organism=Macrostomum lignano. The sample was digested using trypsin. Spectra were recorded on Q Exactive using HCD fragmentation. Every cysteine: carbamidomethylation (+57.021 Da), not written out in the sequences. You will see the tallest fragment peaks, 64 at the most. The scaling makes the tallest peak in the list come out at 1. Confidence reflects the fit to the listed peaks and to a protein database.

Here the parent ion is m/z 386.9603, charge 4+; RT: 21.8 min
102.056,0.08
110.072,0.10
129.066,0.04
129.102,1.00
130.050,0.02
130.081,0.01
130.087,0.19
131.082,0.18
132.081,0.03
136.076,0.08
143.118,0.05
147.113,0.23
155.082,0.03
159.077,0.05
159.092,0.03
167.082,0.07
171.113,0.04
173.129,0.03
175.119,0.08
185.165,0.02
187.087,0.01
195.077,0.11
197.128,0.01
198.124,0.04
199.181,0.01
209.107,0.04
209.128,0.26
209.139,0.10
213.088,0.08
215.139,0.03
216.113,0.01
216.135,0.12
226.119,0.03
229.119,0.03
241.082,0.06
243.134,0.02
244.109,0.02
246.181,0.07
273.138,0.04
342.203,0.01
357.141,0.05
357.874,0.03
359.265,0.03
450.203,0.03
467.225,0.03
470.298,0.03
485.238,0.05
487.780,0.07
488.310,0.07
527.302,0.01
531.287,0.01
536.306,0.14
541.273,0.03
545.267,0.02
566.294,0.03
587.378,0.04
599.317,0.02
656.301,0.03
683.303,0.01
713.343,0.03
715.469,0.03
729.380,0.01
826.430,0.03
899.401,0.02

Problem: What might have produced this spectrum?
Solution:
* EESKPGSDKVELVK - 99%

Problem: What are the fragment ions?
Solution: 147.113 is y1; 246.181 is y2; 359.265 is y3; 488.310 is y4; 587.378 is y5; 715.469 is y6; 487.780 is y9(2+); 536.306 is y10(2+); 357.874 is y10(3+); 129.102 is y1-H2O; 130.087 is y1-NH3; 470.298 is y4-H2O; 527.302 is y10-H2O(2+); 241.082 is b2-H2O; 102.056 is a1; 342.203 is int(VEL); 357.141 is int(PGSD); 485.238 is int(PGSDK)

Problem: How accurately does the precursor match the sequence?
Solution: Taking 386.9596 as the calculated m/z, the error equals +1.8 ppm.

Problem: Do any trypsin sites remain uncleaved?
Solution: Number missed: 1, directly after K9.

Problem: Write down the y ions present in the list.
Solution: y1, y2, y3, y4, y5, y6, y9 and y10.

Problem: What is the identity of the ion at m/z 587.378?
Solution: Ion y5 is the peak at m/z 587.378: the last 5 residues (VELVK), charge 1+.